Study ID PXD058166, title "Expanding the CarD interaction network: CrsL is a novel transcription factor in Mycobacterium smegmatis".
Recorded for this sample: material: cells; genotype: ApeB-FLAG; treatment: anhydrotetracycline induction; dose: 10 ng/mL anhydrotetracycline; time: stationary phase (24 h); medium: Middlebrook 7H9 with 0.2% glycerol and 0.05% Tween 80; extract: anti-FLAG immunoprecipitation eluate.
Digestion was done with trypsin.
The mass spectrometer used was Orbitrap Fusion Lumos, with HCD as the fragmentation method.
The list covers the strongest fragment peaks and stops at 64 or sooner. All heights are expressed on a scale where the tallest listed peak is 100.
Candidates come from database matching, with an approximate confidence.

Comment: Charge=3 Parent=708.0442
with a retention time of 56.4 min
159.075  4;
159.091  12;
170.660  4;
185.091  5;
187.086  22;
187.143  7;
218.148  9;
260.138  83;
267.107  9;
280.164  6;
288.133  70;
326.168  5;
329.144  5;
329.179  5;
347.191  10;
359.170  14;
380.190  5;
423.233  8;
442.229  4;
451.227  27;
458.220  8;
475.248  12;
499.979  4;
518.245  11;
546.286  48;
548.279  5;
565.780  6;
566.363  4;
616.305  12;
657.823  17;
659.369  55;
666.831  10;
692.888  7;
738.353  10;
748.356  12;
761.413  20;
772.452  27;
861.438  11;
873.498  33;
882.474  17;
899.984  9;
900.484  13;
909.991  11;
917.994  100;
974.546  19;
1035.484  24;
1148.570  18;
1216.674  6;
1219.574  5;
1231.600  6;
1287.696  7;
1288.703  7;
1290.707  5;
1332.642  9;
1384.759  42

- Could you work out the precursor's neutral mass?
  2121.111 Da; that is (m/z − 1.00728) times 3.

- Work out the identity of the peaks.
  218.148 is y2 +AK | 347.191 is y3 +E | 475.248 is y4 +Q | 546.286 is y5 +A | 659.369 is y6 +L | 772.452 is y7 +L | 873.498 is y8 +T | 974.546 is y9 +T | 1216.674 is y11 +EL | 1384.759 is y13 +PA | 692.888 is y13^2 | 761.413 is y14^2 +H | 882.474 is y16^2 +LE | 917.994 is y17^2 +A | 288.133 is b2 +TW | 359.170 is b3 +A | 738.353 is b6 +LEH | 1035.484 is b9 +PAE | 518.245 is b9^2 | 1148.570 is b10 +L | 329.179 is y3-18 | 458.220 is y4-17 | 565.780 is b10-18^2 | 1231.600 is b11-18 | 616.305 is b11-18^2 | 1332.642 is b12-18 | 666.831 is b12-18^2 | 260.138 is a2 | 267.107 is int(EH) | 329.144 is int(AQE) | 380.190 is int(LEH) | 442.229 is int(LAQE) | 451.227 is int(ALEH) | 159.091 is immonium W

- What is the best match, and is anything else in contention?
  1. TWALEHPAELTTLLAQEAK - confident, 99%

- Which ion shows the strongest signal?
  That peak, m/z 917.994, is y17^2: the last 17 residues (ALEHPAELTTLLAQEAK), charge 2+.

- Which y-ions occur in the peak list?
  y2, y3, y4, y5, y6, y7, y8, y9, y11, y13, y14, y16 and y17.